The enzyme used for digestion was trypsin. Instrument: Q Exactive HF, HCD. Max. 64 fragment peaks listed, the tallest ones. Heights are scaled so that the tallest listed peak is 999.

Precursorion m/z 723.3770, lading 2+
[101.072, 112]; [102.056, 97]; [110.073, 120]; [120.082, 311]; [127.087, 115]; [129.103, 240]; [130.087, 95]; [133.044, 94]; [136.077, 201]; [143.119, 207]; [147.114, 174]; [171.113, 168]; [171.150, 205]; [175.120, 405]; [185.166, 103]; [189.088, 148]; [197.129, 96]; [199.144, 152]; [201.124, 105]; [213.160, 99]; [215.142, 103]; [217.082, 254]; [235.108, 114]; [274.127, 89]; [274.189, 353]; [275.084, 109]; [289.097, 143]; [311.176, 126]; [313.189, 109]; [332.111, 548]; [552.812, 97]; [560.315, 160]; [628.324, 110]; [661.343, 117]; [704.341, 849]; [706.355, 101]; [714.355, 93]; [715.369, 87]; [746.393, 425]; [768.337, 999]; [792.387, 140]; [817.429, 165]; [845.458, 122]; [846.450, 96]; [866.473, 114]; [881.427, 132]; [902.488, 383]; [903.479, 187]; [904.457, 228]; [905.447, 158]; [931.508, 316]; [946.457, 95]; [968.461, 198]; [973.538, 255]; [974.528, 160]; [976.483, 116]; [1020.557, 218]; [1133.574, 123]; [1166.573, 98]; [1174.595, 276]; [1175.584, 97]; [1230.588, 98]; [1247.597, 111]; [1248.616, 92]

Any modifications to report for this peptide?
Yes, report carbamidomethylation on C4.

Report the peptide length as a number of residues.
It contains 14 residues.

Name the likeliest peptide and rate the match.
VVNC[+57.0215]AGVWASAVGR
Chance of being right: 99%

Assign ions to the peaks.
133.044 C(cam) immonium | 171.150 a2 | 175.120 y1 | 199.144 b2 | 289.097 int. C[+57.0215]AG | 313.189 b3 | 560.315 y6 | 714.355 p-H2O 2+ | 746.393 y7 | 845.458 y8 | 902.488 y9 | 973.538 y10 | 1133.574 y11 | 1230.588 y12-NH3 | 1247.597 y12

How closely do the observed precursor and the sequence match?
Error +10.3 ppm vs. calculated m/z 723.3695.

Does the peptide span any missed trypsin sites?
No site was missed.

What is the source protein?
Sarcosine dehydrogenase, mitochondrial (SARDH, Q9UL12), residues 267 to 280.

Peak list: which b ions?
b2 and b3.